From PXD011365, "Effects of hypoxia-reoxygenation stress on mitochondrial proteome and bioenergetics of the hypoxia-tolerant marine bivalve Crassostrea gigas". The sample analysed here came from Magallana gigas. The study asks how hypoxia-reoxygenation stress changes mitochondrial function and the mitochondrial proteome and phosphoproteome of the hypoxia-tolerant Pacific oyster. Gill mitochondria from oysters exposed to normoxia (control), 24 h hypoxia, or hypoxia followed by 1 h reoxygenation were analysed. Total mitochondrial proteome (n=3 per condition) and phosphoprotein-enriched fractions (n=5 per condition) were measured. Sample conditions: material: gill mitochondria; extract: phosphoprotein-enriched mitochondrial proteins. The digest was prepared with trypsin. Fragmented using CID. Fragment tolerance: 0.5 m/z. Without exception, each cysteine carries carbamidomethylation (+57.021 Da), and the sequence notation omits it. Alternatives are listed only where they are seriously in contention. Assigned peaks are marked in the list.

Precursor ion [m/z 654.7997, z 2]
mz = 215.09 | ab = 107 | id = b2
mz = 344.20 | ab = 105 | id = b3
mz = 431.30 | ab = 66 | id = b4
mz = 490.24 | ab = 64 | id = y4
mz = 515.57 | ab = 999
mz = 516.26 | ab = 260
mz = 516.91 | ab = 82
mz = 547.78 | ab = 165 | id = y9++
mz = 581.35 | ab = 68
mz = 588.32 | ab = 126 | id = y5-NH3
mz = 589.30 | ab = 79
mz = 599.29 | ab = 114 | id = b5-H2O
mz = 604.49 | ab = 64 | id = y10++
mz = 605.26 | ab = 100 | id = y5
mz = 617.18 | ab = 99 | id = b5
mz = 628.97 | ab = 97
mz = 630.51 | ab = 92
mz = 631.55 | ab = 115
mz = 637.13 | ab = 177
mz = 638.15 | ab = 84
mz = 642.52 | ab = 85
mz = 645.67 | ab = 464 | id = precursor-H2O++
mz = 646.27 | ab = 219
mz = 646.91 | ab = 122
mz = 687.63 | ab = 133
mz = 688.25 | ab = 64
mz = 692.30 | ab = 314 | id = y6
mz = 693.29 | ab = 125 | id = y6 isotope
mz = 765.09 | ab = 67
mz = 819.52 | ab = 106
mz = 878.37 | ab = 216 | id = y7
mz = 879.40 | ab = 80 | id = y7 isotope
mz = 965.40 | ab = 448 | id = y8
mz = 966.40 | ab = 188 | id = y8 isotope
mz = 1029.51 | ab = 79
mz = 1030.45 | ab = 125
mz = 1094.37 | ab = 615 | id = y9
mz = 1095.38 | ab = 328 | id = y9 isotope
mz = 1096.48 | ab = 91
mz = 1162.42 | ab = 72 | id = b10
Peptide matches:
- TLESWSDDEVK (99%)
Molecular formula: C56H85N13O23
Monoisotopic mass: 1307.5881 Da
Precursor error: -2.5 ppm
Share of listed intensity explained: 55%
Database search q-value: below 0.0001
Protein: Amine oxidase domain-containing protein (A0A8W8NMS1)
Residues: 379-389
Precursor neutral mass: 1307.585 Da
Stretches of unproven order: D8-V10